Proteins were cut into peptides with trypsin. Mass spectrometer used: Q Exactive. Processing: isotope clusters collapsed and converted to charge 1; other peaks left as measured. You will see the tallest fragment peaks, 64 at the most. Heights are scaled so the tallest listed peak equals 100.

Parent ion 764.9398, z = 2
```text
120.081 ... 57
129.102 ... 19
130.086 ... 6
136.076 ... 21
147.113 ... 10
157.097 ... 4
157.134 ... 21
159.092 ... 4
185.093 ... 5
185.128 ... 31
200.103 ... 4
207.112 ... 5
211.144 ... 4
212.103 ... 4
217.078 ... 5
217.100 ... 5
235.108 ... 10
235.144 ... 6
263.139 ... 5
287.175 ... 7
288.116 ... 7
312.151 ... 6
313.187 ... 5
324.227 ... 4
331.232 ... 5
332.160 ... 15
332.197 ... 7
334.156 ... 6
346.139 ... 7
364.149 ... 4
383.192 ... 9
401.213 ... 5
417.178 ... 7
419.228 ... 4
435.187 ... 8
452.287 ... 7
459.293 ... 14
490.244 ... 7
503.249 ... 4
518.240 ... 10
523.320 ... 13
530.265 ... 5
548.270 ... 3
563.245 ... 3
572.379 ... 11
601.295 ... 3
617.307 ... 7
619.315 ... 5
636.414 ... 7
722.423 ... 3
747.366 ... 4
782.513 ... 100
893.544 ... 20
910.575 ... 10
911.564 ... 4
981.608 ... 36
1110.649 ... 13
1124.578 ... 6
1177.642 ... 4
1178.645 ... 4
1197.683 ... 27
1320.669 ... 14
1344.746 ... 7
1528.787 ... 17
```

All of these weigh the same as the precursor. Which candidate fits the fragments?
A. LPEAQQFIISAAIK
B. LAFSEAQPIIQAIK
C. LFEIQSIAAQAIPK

B, peptide LAFSEAQPIIQAIK.

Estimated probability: 99%
Explained peaks: [(120.081, "immonium F"), (129.102, "y1-18"), (130.086, "y1-17"), (147.113, "y1"), (157.134, "a2"), (185.128, "b2"), (200.103, "internal AQ"), (207.112, "internal FS-28"), (211.144, "internal PI"), (235.108, "internal FS"), (288.116, "internal SEA"), (313.187, "internal IQA"), (324.227, "internal PII"), (331.232, "y3"), (332.197, "b3"), (346.139, "internal FSE-18"), (364.149, "internal FSE"), (419.228, "b4"), (435.187, "internal AFSE"), (452.287, "internal QPII"), (459.293, "y4"), (523.320, "internal PIIQA"), (530.265, "b5-18"), (548.270, "b5"), (572.379, "y5"), (601.295, "b6-18"), (619.315, "b6"), (747.366, "b7"), (782.513, "y7"), (893.544, "y8-17"), (910.575, "y8"), (981.608, "y9"), (1110.649, "y10"), (1197.683, "y11"), (1344.746, "y12")]